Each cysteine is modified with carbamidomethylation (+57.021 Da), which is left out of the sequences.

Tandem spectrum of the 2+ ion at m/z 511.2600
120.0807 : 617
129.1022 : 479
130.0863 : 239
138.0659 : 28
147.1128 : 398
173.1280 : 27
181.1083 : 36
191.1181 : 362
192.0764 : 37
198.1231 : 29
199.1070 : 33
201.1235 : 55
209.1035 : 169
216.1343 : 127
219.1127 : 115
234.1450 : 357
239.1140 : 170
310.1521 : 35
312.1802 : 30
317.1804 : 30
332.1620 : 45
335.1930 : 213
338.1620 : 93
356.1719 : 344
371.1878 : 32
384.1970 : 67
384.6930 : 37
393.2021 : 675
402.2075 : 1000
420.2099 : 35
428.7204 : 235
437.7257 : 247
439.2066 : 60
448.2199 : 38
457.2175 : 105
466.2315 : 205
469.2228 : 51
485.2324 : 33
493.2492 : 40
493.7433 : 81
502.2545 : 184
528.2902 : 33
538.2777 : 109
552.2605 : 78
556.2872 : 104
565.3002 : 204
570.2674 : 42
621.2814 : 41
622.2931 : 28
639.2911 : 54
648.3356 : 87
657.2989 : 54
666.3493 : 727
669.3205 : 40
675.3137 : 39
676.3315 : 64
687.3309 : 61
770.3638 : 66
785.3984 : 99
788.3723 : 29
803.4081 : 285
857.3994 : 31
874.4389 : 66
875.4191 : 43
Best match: FAHTVMTSK, probability 99%
Modified residues: none
Elemental formula: C45H72N12O13S
Precursor error: -0.8 ppm
Matched intensity: 90%
Bond coverage: 8 of 8
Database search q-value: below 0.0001
Ion assignments: 120.0807 (imm(F)), 129.1022 (y1-H2O+), 130.0863 (y1-NH3+), 147.1128 (y1+), 173.1280 (internal TV-CO), 181.1083 (internal AH-CO), 191.1181 (a2+), 201.1235 (internal TV), 209.1035 (internal AH), 216.1343 (y2-H2O+), 219.1127 (b2+), 234.1450 (y2+), 239.1140 (internal HT), 310.1521 (internal AHT), 317.1804 (y3-H2O+), 332.1620 (internal TVM), 335.1930 (y3+), 338.1620 (b3-H2O+), 356.1719 (b3+), 393.2021 (y7-H2O++), 402.2075 (y7++), 428.7204 (y8-H2O++), 437.7257 (y8++), 439.2066 (b4-H2O+), 448.2199 (y4-H2O+), 457.2175 (b4+), 466.2315 (y4+), 469.2228 (internal HTVM), 502.2545 (precursor-H2O++), 528.2902 (a5+), 538.2777 (b5-H2O+), 556.2872 (b5+), 565.3002 (y5+), 648.3356 (y6-H2O+), 666.3493 (y6+), 669.3205 (b6-H2O+), 687.3309 (b6+), 770.3638 (b7-H2O+), 785.3984 (y7-H2O+), 788.3723 (b7+), 803.4081 (y7+), 857.3994 (b8-H2O+), 874.4389 (y8+)

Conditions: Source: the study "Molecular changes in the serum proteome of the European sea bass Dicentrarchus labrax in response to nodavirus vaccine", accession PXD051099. Source organism: Dicentrarchus labrax. The sample: material: blood serum. Enzymatic digestion was performed using trypsin. Which instrument? Orbitrap Exploris 480.